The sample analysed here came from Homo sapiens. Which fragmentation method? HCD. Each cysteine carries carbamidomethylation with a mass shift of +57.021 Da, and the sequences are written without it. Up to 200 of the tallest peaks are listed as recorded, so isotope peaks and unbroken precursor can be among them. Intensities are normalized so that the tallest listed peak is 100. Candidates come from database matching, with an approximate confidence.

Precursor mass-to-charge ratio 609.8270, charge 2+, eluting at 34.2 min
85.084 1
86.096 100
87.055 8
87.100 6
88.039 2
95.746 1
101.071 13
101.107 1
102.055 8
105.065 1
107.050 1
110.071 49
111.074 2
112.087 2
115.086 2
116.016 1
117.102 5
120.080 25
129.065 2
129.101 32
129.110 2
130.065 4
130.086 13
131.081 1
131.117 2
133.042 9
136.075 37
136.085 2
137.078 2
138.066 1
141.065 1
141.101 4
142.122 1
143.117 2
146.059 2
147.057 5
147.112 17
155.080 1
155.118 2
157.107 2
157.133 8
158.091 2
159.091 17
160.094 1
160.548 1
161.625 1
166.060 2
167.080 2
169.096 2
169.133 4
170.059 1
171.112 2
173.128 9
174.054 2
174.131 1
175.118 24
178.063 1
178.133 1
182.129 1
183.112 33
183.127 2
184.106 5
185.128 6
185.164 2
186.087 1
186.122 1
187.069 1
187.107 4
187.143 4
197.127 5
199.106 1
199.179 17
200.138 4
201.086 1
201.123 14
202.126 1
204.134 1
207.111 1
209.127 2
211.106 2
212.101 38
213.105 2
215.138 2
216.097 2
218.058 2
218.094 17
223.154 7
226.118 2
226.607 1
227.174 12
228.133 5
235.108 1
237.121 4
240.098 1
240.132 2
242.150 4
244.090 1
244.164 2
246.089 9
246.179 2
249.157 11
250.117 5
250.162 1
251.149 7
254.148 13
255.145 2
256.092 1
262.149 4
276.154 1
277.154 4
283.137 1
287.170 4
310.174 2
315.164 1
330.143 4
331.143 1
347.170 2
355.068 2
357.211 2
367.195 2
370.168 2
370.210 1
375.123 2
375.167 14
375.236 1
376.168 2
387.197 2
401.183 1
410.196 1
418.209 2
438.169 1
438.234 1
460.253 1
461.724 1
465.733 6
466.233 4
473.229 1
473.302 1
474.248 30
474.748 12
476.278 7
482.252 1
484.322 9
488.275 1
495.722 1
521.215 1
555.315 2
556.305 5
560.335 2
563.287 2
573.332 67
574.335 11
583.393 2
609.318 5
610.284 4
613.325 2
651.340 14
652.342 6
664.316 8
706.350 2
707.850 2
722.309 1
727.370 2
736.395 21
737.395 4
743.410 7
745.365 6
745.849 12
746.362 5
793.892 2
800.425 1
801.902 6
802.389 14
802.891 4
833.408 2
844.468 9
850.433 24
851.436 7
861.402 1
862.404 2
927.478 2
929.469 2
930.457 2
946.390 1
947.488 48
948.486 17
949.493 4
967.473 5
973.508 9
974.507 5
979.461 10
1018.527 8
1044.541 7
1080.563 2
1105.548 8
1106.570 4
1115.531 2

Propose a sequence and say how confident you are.
LSAPNYPTISR, 0.99

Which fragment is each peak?
86.096 (imm. L/I) | 87.055 (imm. N) | 87.100 (imm. L/I+i) | 112.087 (imm. R-NH3) | 136.075 (imm. Y) | 137.078 (imm. Y+i) | 141.101 (int(AP-CO)) | 157.107 (y(1)-H2O) | 158.091 (y(1)-NH3) | 169.096 (int(AP)) | 171.112 (int(PT-CO)) | 173.128 (a(2)) | 174.131 (a(2)+i) | 175.118 (y(1)) | 183.112 (b(2)-H2O) | 184.106 (int(PN-CO)) | 187.143 (int(TI-CO)) | 197.127 (int(TI-H2O)) | 199.106 (int(PT)) | 201.123 (b(2)) | 202.126 (b(2)+i) | 212.101 (int(PN)) | 213.105 (int(PN)+i) | 215.138 (int(TI)) | 244.164 (a(3)) | 254.148 (b(3)-H2O) | 262.149 (y(2)) | 283.137 (int(APN)) | 287.170 (y(5)(2+)) | 370.168 (int(SAPN)) | 375.167 (int(PNY)) | 375.236 (y(3)) | 376.168 (int(PNY)+i) | 465.733 (y(8)-NH3(2+)) | 466.233 (y(8)-NH3(2+)+i) | 474.248 (y(8)(2+)) | 474.748 (y(8)(2+)+i) | 476.278 (y(4)) | 556.305 (y(5)-NH3) | 573.332 (y(5)) | 574.335 (y(5)+i) | 736.395 (y(6)) | 737.395 (y(6)+i) | 833.408 (y(7)-NH3) | 850.433 (y(7)) | 851.436 (y(7)+i) | 930.457 (y(8)-NH3) | 947.488 (y(8)) | 948.486 (y(8)+i) | 949.493 (y(8)+2i) | 1018.527 (y(9)) | 1105.548 (y(10))

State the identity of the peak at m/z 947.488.
The peak at m/z 947.488 is the ion y(8), which here means the last 8 residues (PNYPTISR), charge 1+.